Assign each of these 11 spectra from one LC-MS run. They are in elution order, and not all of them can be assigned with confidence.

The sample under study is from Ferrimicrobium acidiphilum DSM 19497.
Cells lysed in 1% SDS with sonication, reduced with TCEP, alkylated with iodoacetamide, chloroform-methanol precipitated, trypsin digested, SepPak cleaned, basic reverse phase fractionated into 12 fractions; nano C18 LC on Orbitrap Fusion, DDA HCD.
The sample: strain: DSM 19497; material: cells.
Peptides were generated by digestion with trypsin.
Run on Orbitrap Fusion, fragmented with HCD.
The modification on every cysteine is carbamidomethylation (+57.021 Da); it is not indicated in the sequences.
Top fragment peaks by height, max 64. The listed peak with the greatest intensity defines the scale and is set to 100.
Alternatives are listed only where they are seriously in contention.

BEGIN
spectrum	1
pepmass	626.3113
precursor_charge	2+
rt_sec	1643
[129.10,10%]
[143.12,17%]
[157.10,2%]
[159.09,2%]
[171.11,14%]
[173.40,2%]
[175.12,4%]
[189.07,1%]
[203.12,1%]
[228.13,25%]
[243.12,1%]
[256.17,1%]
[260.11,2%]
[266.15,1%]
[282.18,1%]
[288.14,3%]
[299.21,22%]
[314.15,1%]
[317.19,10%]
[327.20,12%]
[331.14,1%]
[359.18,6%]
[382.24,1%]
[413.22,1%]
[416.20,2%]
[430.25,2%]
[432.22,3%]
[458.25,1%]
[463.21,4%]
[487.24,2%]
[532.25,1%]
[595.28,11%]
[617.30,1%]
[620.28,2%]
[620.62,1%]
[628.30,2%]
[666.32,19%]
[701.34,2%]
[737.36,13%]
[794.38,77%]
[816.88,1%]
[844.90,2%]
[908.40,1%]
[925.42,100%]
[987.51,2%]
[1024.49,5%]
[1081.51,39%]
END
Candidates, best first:
- AVGVMGAAYDAAR	firm, 99%
Formula: C53H86N16O17S
Protein match: Acyl-CoA dehydrogenase (mmgC2, A0A0D8FX33)
Location: 389-401
Annotated peaks: 175.12 y1 +R, 317.19 y3 +AA, 432.22 y4 +D, 595.28 y5 +Y, 666.32 y6 +A, 737.36 y7 +A, 794.38 y8 +G, 925.42 y9 +M, 463.21 y9++, 1024.49 y10 +V, 1081.51 y11 +G, 171.11 b2 +AV, 228.13 b3 +G, 327.20 b4 +V, 458.25 b5 +M, 908.40 y9-NH3, 532.25 y11-H2O++, 143.12 a2, 299.21 a4, 430.25 a5, 617.30 prec-H2O++, 129.10 int(VG-CO), 157.10 int(VG), 189.07 int(MG), 256.17 int(VGV), 260.11 int(MGA), 288.14 int(GVM), 331.14 int(MGAA), 359.18 int(VMGA)

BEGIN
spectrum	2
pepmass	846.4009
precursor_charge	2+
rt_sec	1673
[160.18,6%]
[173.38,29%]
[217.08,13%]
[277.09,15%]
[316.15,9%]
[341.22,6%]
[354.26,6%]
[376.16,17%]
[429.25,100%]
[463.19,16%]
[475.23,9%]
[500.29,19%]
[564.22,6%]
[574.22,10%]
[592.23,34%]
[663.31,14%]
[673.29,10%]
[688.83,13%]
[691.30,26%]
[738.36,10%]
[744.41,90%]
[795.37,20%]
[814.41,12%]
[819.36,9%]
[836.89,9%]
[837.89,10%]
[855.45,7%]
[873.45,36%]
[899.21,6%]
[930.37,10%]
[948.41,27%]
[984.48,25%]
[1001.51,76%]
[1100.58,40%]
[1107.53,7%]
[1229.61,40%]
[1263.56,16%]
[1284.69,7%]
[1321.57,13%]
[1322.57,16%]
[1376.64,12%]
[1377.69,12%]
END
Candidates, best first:
- SEVM[+15.9949]EVQEPFAPGQK	firm, 99%
Formula: C73H114N18O26S
Protein match: Adenylosuccinate lyase (purB, A0A0D8FWF8)
Location: 250-264
Annotated peaks: 429.25 y4, 500.29 y5 +A, 744.41 y7 +PF, 873.45 y8 +E, 1001.51 y9 +Q, 1100.58 y10 +V, 1229.61 y11 +E, 1376.64 y12 +M[+15.9949], 688.83 y12++, 217.08 b2 +SE, 316.15 b3 +V, 463.19 b4 +M[+15.9949], 592.23 b5 +E, 691.30 b6 +V, 819.36 b7 +Q, 948.41 b8 +E, 1263.56 b11 +PFA, 855.45 y8-H2O, 984.48 y9-NH3, 574.22 b5-H2O, 673.29 b6-H2O, 663.31 a6, 814.41 prec-CH4SO++, 837.89 prec-NH3++, 277.09 int(M[+15.9949]E), 376.16 int(EVM[+15.9949]), 475.23 int(VM[+15.9949]EV)

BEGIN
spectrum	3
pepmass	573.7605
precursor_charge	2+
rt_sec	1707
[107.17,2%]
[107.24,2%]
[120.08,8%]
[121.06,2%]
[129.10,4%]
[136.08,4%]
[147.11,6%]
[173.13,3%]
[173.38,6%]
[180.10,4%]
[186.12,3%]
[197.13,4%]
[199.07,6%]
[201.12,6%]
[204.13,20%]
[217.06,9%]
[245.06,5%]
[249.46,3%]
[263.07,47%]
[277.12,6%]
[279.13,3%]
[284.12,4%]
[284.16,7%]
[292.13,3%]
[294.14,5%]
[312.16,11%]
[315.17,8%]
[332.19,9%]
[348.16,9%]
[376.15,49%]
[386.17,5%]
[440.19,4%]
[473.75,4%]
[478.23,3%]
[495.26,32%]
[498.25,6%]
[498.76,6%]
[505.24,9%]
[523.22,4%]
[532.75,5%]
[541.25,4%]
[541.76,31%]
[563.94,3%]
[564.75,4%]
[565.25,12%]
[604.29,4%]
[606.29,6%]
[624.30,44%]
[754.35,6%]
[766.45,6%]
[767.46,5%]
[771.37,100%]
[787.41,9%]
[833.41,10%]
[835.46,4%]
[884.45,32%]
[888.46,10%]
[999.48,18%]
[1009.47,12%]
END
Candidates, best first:
- M[+15.9949]DLFEYQGK	firm, 99%
Formula: C51H75N11O17S
Protein match: Succinate--CoA ligase [ADP-forming] subunit beta (sucC, A0A0D8FTE7)
Location: 1-9
Annotated peaks: 147.11 y1 +K, 204.13 y2 +G, 332.19 y3 +Q, 495.26 y4 +Y, 624.30 y5 +E, 771.37 y6 +F, 884.45 y7 +L, 999.48 y8 +D, 263.07 b2 +M[+15.9949]D, 376.15 b3 +L, 523.22 b4 +F, 129.10 y1-H2O, 186.12 y2-H2O, 315.17 y3-NH3, 478.23 y4-NH3, 606.29 y5-H2O, 754.35 y6-NH3, 199.07 b2-CH4SO, 245.06 b2-H2O, 312.16 b3-CH4SO, 348.16 a3, 541.76 prec-CH4SO++, 564.75 prec-H2O++, 565.25 prec-NH3++, 277.12 int(FE), 120.08 imm(F), 136.08 imm(Y)

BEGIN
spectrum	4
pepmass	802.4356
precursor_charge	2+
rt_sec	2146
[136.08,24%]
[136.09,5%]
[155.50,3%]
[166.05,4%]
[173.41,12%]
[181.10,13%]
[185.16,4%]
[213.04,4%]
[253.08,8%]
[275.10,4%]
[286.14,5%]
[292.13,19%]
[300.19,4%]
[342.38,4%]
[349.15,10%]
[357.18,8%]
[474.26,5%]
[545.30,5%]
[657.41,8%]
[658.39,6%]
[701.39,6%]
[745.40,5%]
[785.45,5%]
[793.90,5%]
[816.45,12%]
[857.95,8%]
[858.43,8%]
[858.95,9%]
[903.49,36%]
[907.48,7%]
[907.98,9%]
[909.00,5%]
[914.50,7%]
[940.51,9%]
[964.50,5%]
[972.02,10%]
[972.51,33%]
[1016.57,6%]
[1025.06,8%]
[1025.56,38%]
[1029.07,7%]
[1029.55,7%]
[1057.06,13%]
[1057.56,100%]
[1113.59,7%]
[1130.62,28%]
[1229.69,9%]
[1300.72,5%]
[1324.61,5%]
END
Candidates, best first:
- TTTAVNLSASLAELGR	firm, 99%
Formula: C67H118N20O25
Protein match: Sporulation initiation inhibitor protein Soj (soj, A0A0D8FT42)
Location: 20-35
Annotated peaks: 545.30 y5, 658.39 y6 +L, 816.45 y8 +AS, 903.49 y9 +S, 1016.57 y10 +L, 1229.69 y12 +VN, 1300.72 y13 +A, 474.26 b5, 701.39 b7 +NL, 1130.62 b12, 286.14 b3-H2O, 357.18 b4-H2O, 1113.59 b12-NH3

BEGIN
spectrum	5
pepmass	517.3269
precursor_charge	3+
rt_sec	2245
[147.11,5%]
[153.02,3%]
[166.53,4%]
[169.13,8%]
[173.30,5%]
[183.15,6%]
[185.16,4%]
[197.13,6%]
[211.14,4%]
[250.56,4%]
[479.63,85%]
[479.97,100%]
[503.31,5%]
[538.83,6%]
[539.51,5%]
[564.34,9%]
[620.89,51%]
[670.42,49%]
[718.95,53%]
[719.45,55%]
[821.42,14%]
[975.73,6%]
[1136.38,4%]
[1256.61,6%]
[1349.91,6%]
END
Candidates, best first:
- LPVIDRTPLIALTK	good, 90%
Formula: C72H128N18O19
Protein match: Acetyltransferase Pat (FEAC_21050, A0A0D8FS62)
Location: 779-792
Annotated peaks: 147.11 y1 +K, 564.34 y10++, 620.89 y11++ +I, 670.42 y12++ +V, 718.95 y13++ +P, 479.63 y13+++, 211.14 b2 +LP, 503.31 b9++, 183.15 a2, 479.97 y13+++ iso1, 719.45 y13++ iso1

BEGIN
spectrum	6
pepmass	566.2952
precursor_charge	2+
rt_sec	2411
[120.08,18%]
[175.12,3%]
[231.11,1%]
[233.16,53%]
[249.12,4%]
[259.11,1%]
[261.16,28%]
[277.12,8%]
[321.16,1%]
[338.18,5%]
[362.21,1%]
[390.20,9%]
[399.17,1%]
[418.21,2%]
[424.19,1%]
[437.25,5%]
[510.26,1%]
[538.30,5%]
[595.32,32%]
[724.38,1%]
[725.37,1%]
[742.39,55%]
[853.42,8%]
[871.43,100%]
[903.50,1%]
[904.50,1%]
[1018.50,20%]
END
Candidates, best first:
- LFEFGTVYR	firm, 99%
Formula: C55H78N12O14
Protein match: Threonine--tRNA ligase (thrZ, A0A0D8FXE8)
Location: 356-364
Annotated peaks: 175.12 y1 +R, 338.18 y2 +Y, 437.25 y3 +V, 538.30 y4 +T, 595.32 y5 +G, 742.39 y6 +F, 871.43 y7 +E, 1018.50 y8 +F, 261.16 b2 +LF, 390.20 b3 +E, 321.16 y2-NH3, 724.38 y6-H2O, 853.42 y7-H2O, 233.16 a2, 362.21 a3, 249.12 int(FE-CO), 259.11 int(FE-H2O), 277.12 int(FE), 424.19 int(FEF), 120.08 imm(F)

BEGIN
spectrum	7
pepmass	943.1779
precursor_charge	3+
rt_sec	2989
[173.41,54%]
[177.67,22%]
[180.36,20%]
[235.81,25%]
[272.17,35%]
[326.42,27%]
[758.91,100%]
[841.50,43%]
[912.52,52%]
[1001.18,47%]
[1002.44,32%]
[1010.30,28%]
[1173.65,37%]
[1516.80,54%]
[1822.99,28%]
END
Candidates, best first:
- DVLLVQM[+15.9949]AGLIAAPM[+15.9949]VNFASALNALPR	tentative, 60%
Annotated peaks: 272.17 y2 +PR, 841.50 y8, 1173.65 y11 +NFA, 1516.80 y14 +PM[+15.9949]V, 758.91 y14++

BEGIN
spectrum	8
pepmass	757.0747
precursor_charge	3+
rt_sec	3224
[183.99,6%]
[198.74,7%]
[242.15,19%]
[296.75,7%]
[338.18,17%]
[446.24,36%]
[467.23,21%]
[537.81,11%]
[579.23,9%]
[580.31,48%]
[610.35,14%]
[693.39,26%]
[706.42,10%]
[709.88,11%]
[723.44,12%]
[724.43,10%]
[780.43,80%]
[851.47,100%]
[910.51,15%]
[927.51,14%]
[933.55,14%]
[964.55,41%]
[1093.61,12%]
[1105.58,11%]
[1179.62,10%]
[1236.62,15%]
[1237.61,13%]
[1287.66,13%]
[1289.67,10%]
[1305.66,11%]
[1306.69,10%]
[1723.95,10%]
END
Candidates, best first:
- LTVSNLLGEYSQLASLLEYR	good, 90%
Formula: C102H165N25O33
Protein match: Gluconeogenesis factor (FEAC_13550, A0A0D8FUA0)
Location: 57-76
Annotated peaks: 338.18 y2 +YR, 467.23 y3 +E, 580.31 y4 +L, 693.39 y5 +L, 780.43 y6 +S, 851.47 y7 +A, 964.55 y8 +L, 1179.62 y10 +SQ, 927.51 b9, 1305.66 b12 +YSQ, 537.81 y9-H2O++, 610.35 b6-H2O, 723.44 b7-H2O, 724.43 b7-NH3, 910.51 b9-NH3, 1287.66 b12-H2O, 242.15 int(QL)

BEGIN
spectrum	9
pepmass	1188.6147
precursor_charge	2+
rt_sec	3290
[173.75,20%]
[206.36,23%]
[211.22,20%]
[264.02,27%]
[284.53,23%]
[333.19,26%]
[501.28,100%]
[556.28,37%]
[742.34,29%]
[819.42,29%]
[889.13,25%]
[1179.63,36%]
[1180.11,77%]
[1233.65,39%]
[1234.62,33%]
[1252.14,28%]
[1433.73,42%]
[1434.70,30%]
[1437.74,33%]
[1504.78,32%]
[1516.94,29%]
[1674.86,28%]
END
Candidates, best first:
- QPSFLEGLASLFTQDQLPAWK	good, 90%
Formula: C111H166N26O32
Protein match: Neutral endopeptidase (pepO, A0A0D8FS07)
Location: 261-281
Annotated peaks: 333.19 y2 +WK, 501.28 y4 +PA, 1233.65 y10, 1433.73 y12 +SL, 1504.78 y13 +A, 1674.86 y15 +GL, 556.28 b5-NH3, 742.34 b7-NH3, 1179.63 prec-H2O++, 1180.11 prec-NH3++

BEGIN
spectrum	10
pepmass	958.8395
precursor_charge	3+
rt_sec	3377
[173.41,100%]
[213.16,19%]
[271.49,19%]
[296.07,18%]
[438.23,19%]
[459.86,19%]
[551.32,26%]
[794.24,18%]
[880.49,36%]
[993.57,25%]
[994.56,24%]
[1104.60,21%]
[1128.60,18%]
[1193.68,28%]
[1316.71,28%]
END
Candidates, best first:
- IVVTGLASAYETEVTM[+15.9949]SLLDLTLYQK	good, 90%
Formula: C129H212N28O43S
Protein match: Putative alcohol dehydrogenase D (adhD, A0A0D8FUA1)
Location: 281-306
Annotated peaks: 438.23 y3 +YQK, 551.32 y4 +L, 880.49 y7 +DLT, 993.57 y8 +L, 1193.68 y10 +SL, 213.16 b2 +IV, 1104.60 b11

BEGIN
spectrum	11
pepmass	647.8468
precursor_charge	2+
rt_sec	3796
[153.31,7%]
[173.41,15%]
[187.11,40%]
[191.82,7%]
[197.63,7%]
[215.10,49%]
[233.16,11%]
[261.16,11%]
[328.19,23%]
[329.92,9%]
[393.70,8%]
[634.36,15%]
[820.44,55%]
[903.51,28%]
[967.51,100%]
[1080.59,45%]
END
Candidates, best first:
- DVIFWM[+15.9949]NLLK	good, 90%
Formula: C62H95N13O15S
Annotated peaks: 634.36 y5, 820.44 y6 +W, 967.51 y7 +F, 1080.59 y8 +I, 215.10 b2 +DV, 328.19 b3 +I, 903.51 y7-CH4SO, 187.11 a2, 233.16 int(IF-CO), 261.16 int(IF)